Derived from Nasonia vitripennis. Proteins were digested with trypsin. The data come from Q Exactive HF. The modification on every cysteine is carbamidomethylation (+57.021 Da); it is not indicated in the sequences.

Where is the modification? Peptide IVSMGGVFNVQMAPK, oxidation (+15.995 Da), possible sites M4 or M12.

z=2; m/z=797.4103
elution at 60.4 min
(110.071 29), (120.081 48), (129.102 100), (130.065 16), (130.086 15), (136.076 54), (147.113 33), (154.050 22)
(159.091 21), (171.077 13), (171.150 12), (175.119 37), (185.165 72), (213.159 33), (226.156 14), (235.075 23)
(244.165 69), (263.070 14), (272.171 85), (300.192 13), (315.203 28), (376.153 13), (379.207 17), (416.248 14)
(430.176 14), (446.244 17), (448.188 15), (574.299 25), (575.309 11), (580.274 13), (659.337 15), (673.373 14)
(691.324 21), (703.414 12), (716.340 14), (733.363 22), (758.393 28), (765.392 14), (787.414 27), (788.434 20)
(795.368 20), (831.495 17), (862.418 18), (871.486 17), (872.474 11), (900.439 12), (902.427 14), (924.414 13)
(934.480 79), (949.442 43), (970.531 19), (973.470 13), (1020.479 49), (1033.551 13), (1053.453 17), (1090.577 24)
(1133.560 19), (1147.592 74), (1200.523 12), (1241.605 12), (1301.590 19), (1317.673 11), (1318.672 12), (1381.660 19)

Modification at M4 explains y7 at 787.414, y8 at 934.480 and y11 at 1147.592; modification at M12 does not. The site of modification is M4; the peptide is IVSM(ox)GGVFNVQMAPK.

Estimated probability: 0.99
Fragment ions: y1 = 147.113; y2 = 244.165; y3 = 315.203; y4 = 446.244; y5 = 574.299; y6 = 673.373; y7 = 787.414; y8 = 934.480; y9 = 1033.551; y10 = 1090.577; y11 = 1147.592; y13 = 1381.660; b2 = 213.159; b3 = 300.192; y1-H2O = 129.102; y1-NH3 = 130.086; y2-H2O = 226.156; a2 = 185.165; imm. F = 120.081